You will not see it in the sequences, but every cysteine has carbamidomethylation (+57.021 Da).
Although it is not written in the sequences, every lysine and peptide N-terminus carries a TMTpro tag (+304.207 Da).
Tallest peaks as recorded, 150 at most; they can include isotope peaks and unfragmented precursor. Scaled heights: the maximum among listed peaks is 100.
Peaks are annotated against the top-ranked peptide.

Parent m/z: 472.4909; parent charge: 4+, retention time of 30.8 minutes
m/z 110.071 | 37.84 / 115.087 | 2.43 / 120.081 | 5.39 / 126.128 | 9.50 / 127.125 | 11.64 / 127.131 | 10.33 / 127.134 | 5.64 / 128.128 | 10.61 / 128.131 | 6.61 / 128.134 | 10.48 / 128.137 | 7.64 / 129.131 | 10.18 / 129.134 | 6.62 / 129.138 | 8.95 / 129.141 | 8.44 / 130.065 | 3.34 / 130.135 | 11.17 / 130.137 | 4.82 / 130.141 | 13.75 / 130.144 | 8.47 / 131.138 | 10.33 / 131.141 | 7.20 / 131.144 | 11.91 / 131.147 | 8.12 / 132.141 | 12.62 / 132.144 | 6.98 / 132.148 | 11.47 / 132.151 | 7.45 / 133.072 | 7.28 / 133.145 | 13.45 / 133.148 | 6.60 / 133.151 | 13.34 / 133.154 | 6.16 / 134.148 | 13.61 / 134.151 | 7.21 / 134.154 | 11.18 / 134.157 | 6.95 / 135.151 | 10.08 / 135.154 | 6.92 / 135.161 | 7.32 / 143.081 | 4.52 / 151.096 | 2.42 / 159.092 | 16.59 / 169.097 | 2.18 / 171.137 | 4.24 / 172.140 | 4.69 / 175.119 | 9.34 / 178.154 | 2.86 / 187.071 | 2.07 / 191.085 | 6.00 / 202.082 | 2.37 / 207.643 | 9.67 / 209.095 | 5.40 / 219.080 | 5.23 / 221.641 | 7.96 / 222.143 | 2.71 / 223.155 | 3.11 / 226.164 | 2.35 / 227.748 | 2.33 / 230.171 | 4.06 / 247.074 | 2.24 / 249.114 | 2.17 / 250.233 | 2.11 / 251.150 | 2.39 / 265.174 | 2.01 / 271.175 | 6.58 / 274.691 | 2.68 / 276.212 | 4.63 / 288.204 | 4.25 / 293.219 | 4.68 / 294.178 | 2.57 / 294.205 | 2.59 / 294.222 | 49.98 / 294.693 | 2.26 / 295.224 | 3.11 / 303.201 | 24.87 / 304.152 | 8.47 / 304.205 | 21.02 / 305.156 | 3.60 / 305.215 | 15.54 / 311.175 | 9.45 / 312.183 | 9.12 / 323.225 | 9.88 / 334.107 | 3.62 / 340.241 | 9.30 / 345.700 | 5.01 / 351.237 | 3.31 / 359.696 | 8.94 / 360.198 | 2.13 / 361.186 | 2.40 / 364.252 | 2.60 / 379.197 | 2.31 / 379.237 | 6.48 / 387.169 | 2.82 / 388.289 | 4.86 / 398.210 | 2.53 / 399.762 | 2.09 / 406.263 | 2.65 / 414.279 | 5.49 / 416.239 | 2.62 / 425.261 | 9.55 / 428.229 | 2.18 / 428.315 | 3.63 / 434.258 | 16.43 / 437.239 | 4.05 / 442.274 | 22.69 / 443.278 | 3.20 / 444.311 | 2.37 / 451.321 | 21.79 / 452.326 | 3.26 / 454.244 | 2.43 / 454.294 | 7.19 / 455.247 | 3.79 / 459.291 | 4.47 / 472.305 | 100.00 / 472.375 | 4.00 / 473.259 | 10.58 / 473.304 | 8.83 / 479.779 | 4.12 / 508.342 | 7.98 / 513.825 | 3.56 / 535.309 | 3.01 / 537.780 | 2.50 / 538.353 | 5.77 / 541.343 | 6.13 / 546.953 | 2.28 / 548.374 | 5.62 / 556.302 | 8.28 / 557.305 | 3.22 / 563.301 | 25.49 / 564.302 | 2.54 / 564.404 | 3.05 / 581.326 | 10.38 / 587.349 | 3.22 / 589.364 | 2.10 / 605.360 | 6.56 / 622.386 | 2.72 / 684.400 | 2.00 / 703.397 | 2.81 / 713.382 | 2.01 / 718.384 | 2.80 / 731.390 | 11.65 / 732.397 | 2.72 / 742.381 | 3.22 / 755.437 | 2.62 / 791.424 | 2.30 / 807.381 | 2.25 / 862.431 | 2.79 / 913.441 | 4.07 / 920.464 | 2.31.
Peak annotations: 175.119 y1; 288.204 y2; 425.261 y3; 556.302 y4; 742.381 y5; 913.441 y7; 442.274 b1; 221.641 b1^2+; 541.343 b2; 271.175 b2^2+; 437.239 b5^2+; 428.229 b5-18^2+; 414.279 a1; 110.071 imm(H); 159.092 imm(W); 305.215 cleaved tag; 126.128 reporter; 127.125 reporter; 127.131 reporter; 127.134 reporter; 128.128 reporter; 128.131 reporter; 128.134 reporter; 128.137 reporter; 129.131 reporter; 129.134 reporter; 129.138 reporter; 129.141 reporter; 130.135 reporter; 130.137 reporter; 130.141 reporter; 130.144 reporter; 131.138 reporter; 131.141 reporter; 131.144 reporter; 131.147 reporter; 132.141 reporter; 132.144 reporter; 132.148 reporter; 132.151 reporter; 133.145 reporter; 133.148 reporter; 133.151 reporter; 133.154 reporter; 134.148 reporter; 134.151 reporter; 134.154 reporter; 134.157 reporter; 135.151 reporter; 135.154 reporter; 135.161 reporter; 222.143 b1^2+ isotope; 443.278 b1 isotope; 557.305 y4 isotope
Likeliest peptide: HVMSNTGNWMHIR
Conf.: confident
Other contenders: none
Chemical formula: C75[13C]7H128N24[15N]2O21S2 | Monoisotopic mass: 1885.9364 Da | Share of listed intensity explained: 44% | Precursor neutral mass: 1885.934 Da | Order not shown by the fragments: M3-N5, G7-N8

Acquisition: The sample comes from Homo sapiens. Experimental condition: material: cells. Peptides were produced with trypsin as the protease. Ions fragmented via HCD.